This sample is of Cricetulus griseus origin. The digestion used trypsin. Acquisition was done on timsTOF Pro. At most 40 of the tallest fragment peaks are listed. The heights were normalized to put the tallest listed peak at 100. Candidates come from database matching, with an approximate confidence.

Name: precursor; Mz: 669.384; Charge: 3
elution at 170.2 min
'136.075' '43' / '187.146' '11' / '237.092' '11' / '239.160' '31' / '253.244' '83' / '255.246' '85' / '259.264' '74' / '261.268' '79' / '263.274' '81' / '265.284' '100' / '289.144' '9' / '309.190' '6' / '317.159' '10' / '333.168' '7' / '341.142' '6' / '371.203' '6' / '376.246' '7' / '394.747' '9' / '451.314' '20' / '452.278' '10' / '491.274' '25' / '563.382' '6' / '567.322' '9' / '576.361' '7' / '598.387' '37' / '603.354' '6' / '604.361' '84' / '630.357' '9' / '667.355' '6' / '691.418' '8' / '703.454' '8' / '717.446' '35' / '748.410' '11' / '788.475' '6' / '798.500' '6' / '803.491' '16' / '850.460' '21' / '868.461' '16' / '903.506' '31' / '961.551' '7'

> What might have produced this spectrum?
1. [+304.2071]-ADIIADAAYSIFK[+304.2071] 99%

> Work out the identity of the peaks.
451.314 y1, 598.387 y2, 798.500 y4, 961.551 y5, 376.246 b1, 491.274 b2, 604.361 b3, 717.446 b4, 788.475 b5, 903.506 b6, 576.361 a3, 136.075 Imm-Y

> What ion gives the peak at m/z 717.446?
m/z 717.446 is identified as b4, representing the first 4 residues (ADII), charge 1+.

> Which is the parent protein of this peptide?
Hydroxysteroid dehydrogenase-like protein 2 (I79_012714, G3HPK0), residues 221 to 233 (shared; other genes: 3).